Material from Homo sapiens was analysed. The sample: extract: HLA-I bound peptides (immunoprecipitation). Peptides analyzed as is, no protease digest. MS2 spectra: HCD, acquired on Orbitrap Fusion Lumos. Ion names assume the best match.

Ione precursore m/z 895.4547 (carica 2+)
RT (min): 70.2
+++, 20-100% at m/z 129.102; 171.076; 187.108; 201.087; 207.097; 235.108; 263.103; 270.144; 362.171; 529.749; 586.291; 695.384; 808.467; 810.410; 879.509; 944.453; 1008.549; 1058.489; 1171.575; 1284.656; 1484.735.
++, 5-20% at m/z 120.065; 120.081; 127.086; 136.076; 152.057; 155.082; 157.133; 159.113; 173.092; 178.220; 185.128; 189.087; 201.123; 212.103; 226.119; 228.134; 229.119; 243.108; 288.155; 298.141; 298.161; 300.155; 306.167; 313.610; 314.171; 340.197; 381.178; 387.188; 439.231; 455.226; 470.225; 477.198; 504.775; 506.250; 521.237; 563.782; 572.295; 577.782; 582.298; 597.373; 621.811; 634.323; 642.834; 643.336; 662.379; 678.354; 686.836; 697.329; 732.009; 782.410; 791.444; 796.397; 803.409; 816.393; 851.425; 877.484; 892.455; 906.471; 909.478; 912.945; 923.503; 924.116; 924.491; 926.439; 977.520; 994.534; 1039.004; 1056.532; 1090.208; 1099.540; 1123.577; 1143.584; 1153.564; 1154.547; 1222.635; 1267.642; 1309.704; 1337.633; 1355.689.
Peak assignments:
120.065: y1
207.097: y2
306.167: y3
506.250: y5
263.103: b2
362.171: b3
477.198: b4
816.393: b7
944.453: b8
1058.489: b9
529.749: b9^2+
1171.575: b10
586.291: b10^2+
1284.656: b11
642.834: b11^2+
1355.689: b12
678.354: b12^2+
1484.735: b13
189.087: y2-H2O
288.155: y3-H2O
926.439: b8-H2O
521.237: b9-NH3^2+
1153.564: b10-H2O
1154.547: b10-NH3
577.782: b10-NH3^2+
1267.642: b11-NH3
634.323: b11-NH3^2+
235.108: a2
1143.584: a10
157.133: int(IA-CO)
159.113: int(VS-CO)
173.092: int(AE-CO)
185.128: int(IA)
187.108: int(VS)
201.087: int(AE)
201.123: int(EV-CO)
212.103: int(PN)
228.134: int(NL)
229.119: int(EV)
243.108: int(QN)
300.155: int(AEV)
314.171: int(IAE)
340.197: int(PNK)
387.188: int(AEVS)
455.226: int(DPNK)
582.298: int(PNKQN)
695.384: int(PNKQNL)
120.081: Imm-F
643.336: b11^2+ M+1
Matches:
1. DFVDPNKQNLIAEVST [0.99]
Modified residues: none
Calculated mass: 1788.8894 Da
Precursor mass error: +3.0 ppm
Backbone bonds with an ion: 12 of 15
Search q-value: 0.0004
Organism: Homo sapiens